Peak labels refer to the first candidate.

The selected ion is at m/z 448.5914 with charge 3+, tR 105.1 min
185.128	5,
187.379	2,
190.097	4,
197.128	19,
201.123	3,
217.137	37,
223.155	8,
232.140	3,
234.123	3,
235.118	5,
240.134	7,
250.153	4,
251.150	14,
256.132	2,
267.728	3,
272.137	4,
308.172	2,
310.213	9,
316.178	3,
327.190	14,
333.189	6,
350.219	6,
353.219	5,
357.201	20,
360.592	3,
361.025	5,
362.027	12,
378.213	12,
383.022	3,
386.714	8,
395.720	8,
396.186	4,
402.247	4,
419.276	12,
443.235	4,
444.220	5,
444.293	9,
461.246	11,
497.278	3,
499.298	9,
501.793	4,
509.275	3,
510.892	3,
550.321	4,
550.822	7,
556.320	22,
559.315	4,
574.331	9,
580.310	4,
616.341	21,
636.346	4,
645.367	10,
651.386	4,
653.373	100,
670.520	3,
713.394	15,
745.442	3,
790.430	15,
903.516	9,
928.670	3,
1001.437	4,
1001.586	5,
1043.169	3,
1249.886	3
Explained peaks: 197.128 [internal PV], 217.137 [a2], 223.155 [internal LH-CO], 235.118 [internal HP], 250.153 [y4++], 251.150 [internal LH], 272.137 [y2-NH3], 310.213 [internal PVL], 327.190 [y6++], 350.219 [internal VLH], 395.720 [y7++], 402.247 [y3], 499.298 [y4], 501.793 [y9++], 550.321 [y10++], 556.320 [y5], 636.346 [y6-NH3], 653.373 [y6], 790.430 [y7], 903.516 [y8]
Candidate peptides:
1) LMPVLHPGPINR	firm
Monoisotopic mass: 1342.7544 Da
Precursor mass error: -1.5 ppm
Matched intensity: 53%
Cleavages seen: 8 of 11
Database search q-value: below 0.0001
Protein: Aspartate carbamoyltransferase catalytic subunit (pyrB, Q8KBI7)
Residues: 254-265
Organism: Chlorobaculum tepidum
Precursor neutral mass: 1342.752 Da
Residues the ladder does not order: L1-M2, I10-R12

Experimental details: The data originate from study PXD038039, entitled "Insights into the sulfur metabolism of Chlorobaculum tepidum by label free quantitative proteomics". The specimen is from Chlorobaculum tepidum TLS. Experimental condition: material: whole cell lysate; time: 40 hours post incubation. Digestion of the proteins employed trypsin. Fragmentation by HCD.